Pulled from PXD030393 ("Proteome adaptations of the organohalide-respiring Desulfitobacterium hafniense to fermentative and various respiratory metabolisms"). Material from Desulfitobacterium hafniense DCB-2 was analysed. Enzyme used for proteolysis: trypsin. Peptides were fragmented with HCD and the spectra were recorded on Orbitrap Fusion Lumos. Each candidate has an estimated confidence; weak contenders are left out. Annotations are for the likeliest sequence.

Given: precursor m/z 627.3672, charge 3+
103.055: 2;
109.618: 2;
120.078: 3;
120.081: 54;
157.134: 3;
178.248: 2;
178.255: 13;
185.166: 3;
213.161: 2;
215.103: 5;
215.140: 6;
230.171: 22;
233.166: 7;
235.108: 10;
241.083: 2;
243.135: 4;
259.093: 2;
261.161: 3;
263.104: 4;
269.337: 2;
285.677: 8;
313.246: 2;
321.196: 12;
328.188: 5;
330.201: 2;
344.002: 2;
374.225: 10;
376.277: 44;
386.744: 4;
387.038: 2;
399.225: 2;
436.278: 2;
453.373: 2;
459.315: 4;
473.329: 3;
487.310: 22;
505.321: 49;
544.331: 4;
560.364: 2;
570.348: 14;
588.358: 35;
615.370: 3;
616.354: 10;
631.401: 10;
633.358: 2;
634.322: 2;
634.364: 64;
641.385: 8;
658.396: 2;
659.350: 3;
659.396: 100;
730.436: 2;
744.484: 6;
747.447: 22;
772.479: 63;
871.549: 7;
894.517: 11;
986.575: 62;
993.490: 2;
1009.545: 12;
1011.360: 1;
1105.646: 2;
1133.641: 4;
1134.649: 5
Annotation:
120.081,immonium F
185.166,internal LV-CO
213.161,internal LV
215.103,internal VD
215.140,internal LT
230.171,whole tag
233.166,internal FL-CO
235.108,internal DF-CO
241.083,internal EE-H2O
243.135,internal LE
259.093,internal EE
261.161,internal FL
263.104,internal DF
328.188,internal LVD
374.225,b2
376.277,y1
399.225,internal ALVD
459.315,a3
487.310,b3
505.321,y2
560.364,a4
570.348,b4-H2O
588.358,b4
616.354,y3-H2O
631.401,a5
634.364,y3
641.385,b5-H2O
659.396,b5
744.484,a6
747.447,y4
772.479,b6
871.549,b7
894.517,y5
986.575,b8
1009.545,y6
1105.646,a9
1133.641,b9
1134.649,b9 13C
Best hit: (+229.16)-GSLTALVDFLEEK(+229.16) (confidence 0.99)
Mods: a TMT 6/10/11-plex tag on the N-terminus and a TMT 6/10/11-plex tag on K13; Monoisotopic mass: 1879.0708 Da; Mass error: +4.8 ppm; Bonds covered: 11 of 12; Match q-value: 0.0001; Protein match: Transcriptional regulator, MarR family (Dhaf_2650, B8FW64); Location: 69-81; Order taken from the database: G1-S2